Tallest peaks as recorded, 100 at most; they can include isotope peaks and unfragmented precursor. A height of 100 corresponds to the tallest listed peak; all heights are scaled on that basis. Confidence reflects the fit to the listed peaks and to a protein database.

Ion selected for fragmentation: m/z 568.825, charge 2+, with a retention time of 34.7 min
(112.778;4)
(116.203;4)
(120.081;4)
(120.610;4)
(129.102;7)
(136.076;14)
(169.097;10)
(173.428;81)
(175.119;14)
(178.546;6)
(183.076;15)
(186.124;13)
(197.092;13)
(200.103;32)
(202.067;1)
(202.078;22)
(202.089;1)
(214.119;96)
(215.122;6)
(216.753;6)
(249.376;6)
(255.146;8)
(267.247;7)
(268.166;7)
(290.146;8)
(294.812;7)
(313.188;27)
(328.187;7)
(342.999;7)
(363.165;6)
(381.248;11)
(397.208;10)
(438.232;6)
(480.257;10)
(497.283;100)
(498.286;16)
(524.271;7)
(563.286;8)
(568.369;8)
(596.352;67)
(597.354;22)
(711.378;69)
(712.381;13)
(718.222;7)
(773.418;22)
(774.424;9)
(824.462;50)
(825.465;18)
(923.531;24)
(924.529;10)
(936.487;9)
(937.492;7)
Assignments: 175.119 y1 +R; 497.283 y5; 596.352 y6 +V; 711.378 y7 +D; 824.462 y8 +L; 923.531 y9 +V; 214.119 b2 +VN; 313.188 b3 +V; 255.146 y2-NH3; 480.257 y5-NH3; 197.092 b2-NH3; 524.271 b5-NH3; 186.124 a2; 169.097 internal AP; 328.187 internal VLD; 215.122 b2 13C; 498.286 y5 13C; 597.354 y6 13C; 712.381 y7 13C; 825.465 y8 13C; 924.529 y9 13C
Sequence: VNVLDVPGAPR
Conf.: 0.99
Modified residues: none
Formula: C50H85N15O15
Calculated mass: 1135.6350 Da
Intensity explained: 64%
Bond coverage: 6 of 10
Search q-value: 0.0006
Neutral mass: 1135.635 Da
Order not shown by the fragments: V1-N2, P7-P10
Likely also present: AQYPIADMVK [z=2] - 200.103 b2; 363.165 b3; 563.286 y5; 773.418 y7; 936.487 y8

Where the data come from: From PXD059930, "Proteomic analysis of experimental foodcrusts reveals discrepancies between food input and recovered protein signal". Cleavage enzyme: trypsin. MS/MS on Orbitrap Fusion, fragmentation by HCD.